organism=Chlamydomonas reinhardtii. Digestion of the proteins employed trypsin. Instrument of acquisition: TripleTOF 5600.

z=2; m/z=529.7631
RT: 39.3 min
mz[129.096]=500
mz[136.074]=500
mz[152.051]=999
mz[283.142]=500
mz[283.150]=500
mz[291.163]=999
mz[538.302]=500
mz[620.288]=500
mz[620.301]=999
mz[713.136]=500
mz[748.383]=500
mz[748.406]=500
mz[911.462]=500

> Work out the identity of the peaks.
291.16	y3+
620.29	y6+
748.38	y7+
538.30	b4+
283.14	a2+
136.07	imm. Y

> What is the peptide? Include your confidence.
1. FYKVDDSGK (99%)

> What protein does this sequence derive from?
Uncharacterized protein (CHLRE_06g273600v5, A8HVK4), residues 103 to 111.